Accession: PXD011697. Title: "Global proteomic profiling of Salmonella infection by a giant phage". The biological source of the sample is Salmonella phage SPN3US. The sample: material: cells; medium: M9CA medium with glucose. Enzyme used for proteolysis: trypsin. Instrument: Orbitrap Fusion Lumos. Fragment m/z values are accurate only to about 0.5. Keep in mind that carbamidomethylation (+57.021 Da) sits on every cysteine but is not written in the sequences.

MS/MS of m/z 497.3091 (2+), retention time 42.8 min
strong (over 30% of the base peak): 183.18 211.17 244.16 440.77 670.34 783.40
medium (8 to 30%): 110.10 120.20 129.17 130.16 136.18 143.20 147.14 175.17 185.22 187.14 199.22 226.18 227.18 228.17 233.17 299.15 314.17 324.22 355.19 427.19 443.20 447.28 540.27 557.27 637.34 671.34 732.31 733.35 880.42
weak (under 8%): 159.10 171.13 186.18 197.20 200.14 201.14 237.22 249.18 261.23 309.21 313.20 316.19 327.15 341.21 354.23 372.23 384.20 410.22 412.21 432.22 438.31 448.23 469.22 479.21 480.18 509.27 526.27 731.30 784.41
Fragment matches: 147.14 (y1); 183.18 (a2); 211.17 (b2); 226.18 (y2-H2O); 244.16 (y2); 324.22 (b3); 354.23 (y3-H2O); 355.19 (y3-NH3); 372.23 (y3); 440.77 (y8 2+); 443.20 (y4); 540.27 (y5-NH3); 557.27 (y5); 670.34 (y6); 671.34 (y6 iso1); 732.31 (b7-H2O); 783.40 (y7); 784.41 (y7 iso1); 880.42 (y8)
Possible sequences:
* IPILNAQPK, very strong
Mods: none | Elemental formula: C46H80N12O12 | Intensity explained: 62% | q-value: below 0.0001 | From protein: Uncharacterized protein (SPN3US_0055, G5DEE8) | Position in protein: 174-182 | Measured neutral mass: 992.604 Da